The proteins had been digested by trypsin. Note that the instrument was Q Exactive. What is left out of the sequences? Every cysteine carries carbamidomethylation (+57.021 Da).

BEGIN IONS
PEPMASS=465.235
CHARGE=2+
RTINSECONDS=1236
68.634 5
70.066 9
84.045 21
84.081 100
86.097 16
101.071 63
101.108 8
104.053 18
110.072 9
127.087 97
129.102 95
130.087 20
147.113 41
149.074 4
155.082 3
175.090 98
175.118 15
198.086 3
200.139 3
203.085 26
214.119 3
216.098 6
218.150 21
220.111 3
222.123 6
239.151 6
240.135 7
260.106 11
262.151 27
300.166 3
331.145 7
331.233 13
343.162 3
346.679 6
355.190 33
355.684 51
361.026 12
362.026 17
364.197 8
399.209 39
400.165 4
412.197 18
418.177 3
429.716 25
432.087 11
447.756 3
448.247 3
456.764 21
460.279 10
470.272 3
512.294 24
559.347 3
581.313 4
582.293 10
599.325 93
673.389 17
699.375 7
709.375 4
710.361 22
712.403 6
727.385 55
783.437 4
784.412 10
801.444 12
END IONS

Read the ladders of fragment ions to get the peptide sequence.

A neutral mass of 928.455 Da follows from the precursor at m/z 465.235 with charge 2+.

Starting from water plus a proton (19.018), the y series reads from the C-terminus:
y1 175.118: +156.100 = R
y2 262.151: +87.033 = S
y3 399.209: +137.058 = H
y4 512.294: +113.085 = L/I
y5 599.325: +87.031 = S
y6 727.385: +128.060 = Q
MH+ minus the last y ion: 202.08 = a gap that fits A + M, or D + S, or T + T (order open)

From the N-terminus, the b series, with one proton (1.007) as its origin:
b2 203.085: +202.078 = a gap that fits A + M, or D + S, or T + T (order open)
b3 331.145: +128.060 = Q
b4 418.177: +87.032 = S

Reading, N- to C-terminus: [202.078]QSLHSR (unresolved stretches are given as masses). L = Leu or Ile.

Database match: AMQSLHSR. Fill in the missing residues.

202.078 = AM (calculated 202.078)
The peptide's calculated mass is 928.455 Da.

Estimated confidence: 0.99
Explained peaks:
mz,ion
175.118,y1
262.151,y2
399.209,y3
512.294,y4
599.325,y5
300.166,y5^2
727.385,y6
364.197,y6^2
429.716,y7^2
203.085,b2
331.145,b3
418.177,b4
581.313,y5-H2O
582.293,y5-NH3
709.375,y6-H2O
710.361,y6-NH3
355.190,y6-H2O^2
355.684,y6-NH3^2
400.165,b4-H2O
175.090,a2
198.086,internal QS-H2O
216.098,internal QS
260.106,internal MQ
84.045,imm Q-NH3
86.097,imm L/I
101.071,imm Q
104.053,imm M
110.072,imm H
Likely also present: KQNVELAK, charge 2, m/z 465.27; its peaks: y1 147.113, y2 218.150, y3 331.233, y4 460.279, b4 470.272, y5 559.347, y6 673.389, b6 712.403, b7 783.437, y7 801.444